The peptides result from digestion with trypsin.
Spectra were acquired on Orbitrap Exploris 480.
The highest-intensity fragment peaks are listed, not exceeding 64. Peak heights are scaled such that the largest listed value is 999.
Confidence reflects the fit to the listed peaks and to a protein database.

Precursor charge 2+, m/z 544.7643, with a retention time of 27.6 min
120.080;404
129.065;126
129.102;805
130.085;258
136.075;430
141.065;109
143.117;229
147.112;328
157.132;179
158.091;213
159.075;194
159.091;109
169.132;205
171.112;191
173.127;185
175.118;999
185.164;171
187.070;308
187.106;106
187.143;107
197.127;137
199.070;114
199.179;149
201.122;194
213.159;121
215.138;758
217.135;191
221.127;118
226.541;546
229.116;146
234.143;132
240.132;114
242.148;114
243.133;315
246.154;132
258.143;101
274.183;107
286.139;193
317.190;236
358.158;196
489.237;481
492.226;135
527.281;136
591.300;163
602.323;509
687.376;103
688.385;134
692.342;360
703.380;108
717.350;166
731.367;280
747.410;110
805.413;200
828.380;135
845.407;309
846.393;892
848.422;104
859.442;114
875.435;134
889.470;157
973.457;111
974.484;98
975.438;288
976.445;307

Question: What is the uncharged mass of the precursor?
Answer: That works out to 1087.514 Da: (m/z − 1.00728) × 2.

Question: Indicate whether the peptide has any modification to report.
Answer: No, none to report.

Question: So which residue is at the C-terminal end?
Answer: The residue is arginine (R).

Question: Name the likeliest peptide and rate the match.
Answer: IEDELGDAAR, 0.99

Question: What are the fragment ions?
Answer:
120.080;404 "n/a"
129.065;126 "n/a"
129.102;805 "n/a"
130.085;258 "n/a"
136.075;430 "n/a"
141.065;109 "n/a"
143.117;229 "n/a"
147.112;328 "n/a"
157.132;179 "n/a"
158.091;213 "y(1)-NH3+"
159.075;194 "n/a"
159.091;109 "n/a"
169.132;205 "n/a"
171.112;191 "n/a"
173.127;185 "n/a"
175.118;999 "y(1)+"
185.164;171 "n/a"
187.070;308 "n/a"
187.106;106 "n/a"
187.143;107 "n/a"
197.127;137 "n/a"
199.070;114 "n/a"
199.179;149 "n/a"
201.122;194 "n/a"
213.159;121 "n/a"
215.138;758 "a(2)+"
217.135;191 "n/a"
221.127;118 "n/a"
226.541;546 "n/a"
229.116;146 "n/a"
234.143;132 "n/a"
240.132;114 "n/a"
242.148;114 "n/a"
243.133;315 "b(2)+"
246.154;132 "y(2)+"
258.143;101 "n/a"
274.183;107 "n/a"
286.139;193 "internal LGD"
317.190;236 "y(3)+"
358.158;196 "b(3)+"
489.237;481 "y(5)+"
492.226;135 "n/a"
527.281;136 "n/a"
591.300;163 "n/a"
602.323;509 "y(6)+"
687.376;103 "n/a"
688.385;134 "n/a"
692.342;360 "n/a"
703.380;108 "n/a"
717.350;166 "n/a"
731.367;280 "y(7)+"
747.410;110 "n/a"
805.413;200 "n/a"
828.380;135 "y(8)-H2O+"
845.407;309 "n/a"
846.393;892 "y(8)+"
848.422;104 "n/a"
859.442;114 "n/a"
875.435;134 "n/a"
889.470;157 "n/a"
973.457;111 "n/a"
974.484;98 "n/a"
975.438;288 "y(9)+"
976.445;307 "y(9)+ 13C"

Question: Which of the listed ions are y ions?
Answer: y1, y2, y3, y5, y6, y7, y8 and y9.

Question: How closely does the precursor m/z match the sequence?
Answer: m/z calculated: 544.7646. Resulting error: -0.5 ppm.

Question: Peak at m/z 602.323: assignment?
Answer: m/z: 602.323 | Ion: y(6)+ | Description: the last 6 residues (LGDAAR), charge 1+

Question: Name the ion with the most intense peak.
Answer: That's y(1)+ at m/z 175.118, in other words the last residue (R), charge 1+.